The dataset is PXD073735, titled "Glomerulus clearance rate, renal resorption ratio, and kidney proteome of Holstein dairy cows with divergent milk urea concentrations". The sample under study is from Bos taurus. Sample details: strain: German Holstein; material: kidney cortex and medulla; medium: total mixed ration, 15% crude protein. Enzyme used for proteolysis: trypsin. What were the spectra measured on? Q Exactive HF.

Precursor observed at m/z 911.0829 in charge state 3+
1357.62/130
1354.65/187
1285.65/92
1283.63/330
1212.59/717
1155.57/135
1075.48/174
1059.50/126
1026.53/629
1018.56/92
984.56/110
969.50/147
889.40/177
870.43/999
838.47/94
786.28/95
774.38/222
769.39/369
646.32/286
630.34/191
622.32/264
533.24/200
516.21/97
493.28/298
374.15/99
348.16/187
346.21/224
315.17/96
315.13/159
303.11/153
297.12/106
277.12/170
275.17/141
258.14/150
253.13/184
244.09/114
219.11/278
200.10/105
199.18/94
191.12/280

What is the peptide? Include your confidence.
  AFEGQLQDWC(+71.04)QAAGEGVTFEFAQK - 99%

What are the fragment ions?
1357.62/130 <unknown>
1354.65/187 <y13>
1285.65/92 <unknown>
1283.63/330 <y12>
1212.59/717 <y11>
1155.57/135 <y10>
1075.48/174 <b9>
1059.50/126 <unknown>
1026.53/629 <y9>
1018.56/92 <unknown>
984.56/110 <unknown>
969.50/147 <y8>
889.40/177 <b8>
870.43/999 <y7>
838.47/94 <unknown>
786.28/95 <unknown>
774.38/222 <b7>
769.39/369 <y6>
646.32/286 <b6>
630.34/191 <unknown>
622.32/264 <y5>
533.24/200 <b5>
516.21/97 <b5-NH3>
493.28/298 <y4>
374.15/99 <internal-C(+71.04)QA>
348.16/187 <b3>
346.21/224 <y3>
315.17/96 <unknown>
315.13/159 <internal-EGQ>
303.11/153 <internal-C(+71.04)Q>
297.12/106 <internal-EGQ-H2O>
277.12/170 <internal-FE>
275.17/141 <y2>
258.14/150 <y2-NH3>
253.13/184 <unknown>
244.09/114 <internal-QD>
219.11/278 <b2>
200.10/105 <internal-QA>
199.18/94 <unknown>
191.12/280 <a2>

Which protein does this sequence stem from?
N-acyl-aliphatic-L-amino acid amidohydrolase (ACY1, F1MR63), residues 302 to 325.

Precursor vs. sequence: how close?
The error is -4.2 ppm relative to the theoretical m/z of 911.0867.

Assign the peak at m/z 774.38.
m/z 774.38 corresponds to b7, i.e. the first 7 residues (AFEGQLQ), charge 1+.